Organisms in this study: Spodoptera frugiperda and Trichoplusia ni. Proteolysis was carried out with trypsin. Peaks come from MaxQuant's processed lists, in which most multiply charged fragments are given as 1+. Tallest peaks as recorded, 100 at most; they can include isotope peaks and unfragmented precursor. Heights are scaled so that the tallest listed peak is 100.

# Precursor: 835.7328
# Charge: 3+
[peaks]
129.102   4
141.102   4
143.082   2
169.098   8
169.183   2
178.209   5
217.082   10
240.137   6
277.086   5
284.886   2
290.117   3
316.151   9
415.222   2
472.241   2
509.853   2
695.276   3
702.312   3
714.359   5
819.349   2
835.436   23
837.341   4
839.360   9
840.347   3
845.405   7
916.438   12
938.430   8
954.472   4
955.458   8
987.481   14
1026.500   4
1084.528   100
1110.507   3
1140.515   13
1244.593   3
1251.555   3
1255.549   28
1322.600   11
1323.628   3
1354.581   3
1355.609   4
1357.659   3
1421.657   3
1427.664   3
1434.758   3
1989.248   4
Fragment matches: 714.359 y6+ | 845.405 y7+ +M | 916.438 y8+ +A | 987.481 y9+ +A | 1084.528 y10+ +P | 1427.664 y13+ +DEV | 143.082 b2+ +AA | 290.117 b3+ +M(+15.99) | 695.276 b6+ +EEF | 837.341 b8+ +AA | 1322.600 b12+ | 1421.657 b13+ +V | 129.102 y1-H2O+ | 702.312 b7-CH4SO+ | 819.349 b8-H2O+ | 1357.659 b13-CH4SO+ | 141.102 PA-CO internal | 169.098 PA internal | 240.137 PAA internal | 277.086 M(+15.99)E internal | 472.241 KDEV internal
Match: AAM(+15.99)EEFAAIKDEVPAAMMEAHVK, 99%
Modified residues: oxidation on M3
Formula: C108H173N27O35S3
Theoretical neutral mass: 2504.1750 Da
Mass error: +0.6 ppm
Explained intensity: 57%
Residues whose order the peaks leave open: E4-F6, I9-K10, D11-E12, M18-K23